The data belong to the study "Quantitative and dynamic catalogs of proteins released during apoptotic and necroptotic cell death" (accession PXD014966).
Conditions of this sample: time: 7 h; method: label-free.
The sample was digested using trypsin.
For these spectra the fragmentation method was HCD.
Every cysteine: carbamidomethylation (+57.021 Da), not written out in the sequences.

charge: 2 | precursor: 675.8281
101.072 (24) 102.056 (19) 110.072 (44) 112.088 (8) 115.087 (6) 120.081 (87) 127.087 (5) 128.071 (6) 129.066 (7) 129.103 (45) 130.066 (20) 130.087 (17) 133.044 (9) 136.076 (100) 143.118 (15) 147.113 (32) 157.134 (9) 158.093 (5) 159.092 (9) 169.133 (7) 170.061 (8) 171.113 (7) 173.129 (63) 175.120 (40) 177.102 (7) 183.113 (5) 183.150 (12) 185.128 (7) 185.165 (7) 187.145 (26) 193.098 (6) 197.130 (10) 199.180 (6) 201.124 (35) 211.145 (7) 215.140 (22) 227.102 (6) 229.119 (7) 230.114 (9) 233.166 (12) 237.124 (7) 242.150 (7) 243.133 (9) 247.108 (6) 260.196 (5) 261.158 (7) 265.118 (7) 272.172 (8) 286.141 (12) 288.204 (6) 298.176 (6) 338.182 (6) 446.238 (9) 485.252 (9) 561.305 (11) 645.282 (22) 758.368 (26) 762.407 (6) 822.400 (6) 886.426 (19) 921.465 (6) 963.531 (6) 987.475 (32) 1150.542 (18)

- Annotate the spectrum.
    101.072 immonium Q
  112.088 immonium R-NH3
  120.081 immonium F
  133.044 immonium C(cam)
  136.076 immonium Y
  158.093 y1-NH3
  173.129 a2
  175.120 y1
  183.113 b2-H2O
  201.124 b2
  230.114 internal TQ
  237.124 internal YT-CO
  242.150 internal QL
  247.108 internal YT-H2O
  265.118 internal YT
  338.182 y2
  485.252 y3
  645.282 y4
  758.368 y5
  886.426 y6
  987.475 y7
  1150.542 y8

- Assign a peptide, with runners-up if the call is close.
  SLYTQLCFYR (very strong, 99%)

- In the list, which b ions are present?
  b2.

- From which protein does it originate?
  DNA polymerase alpha catalytic subunit (POLA1, P09884), residues 1387 to 1396.

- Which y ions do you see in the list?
  y1, y2, y3, y4, y5, y6, y7 and y8.

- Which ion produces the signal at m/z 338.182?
  m/z 338.182 corresponds to y2, i.e. the last 2 residues (YR), charge 1+.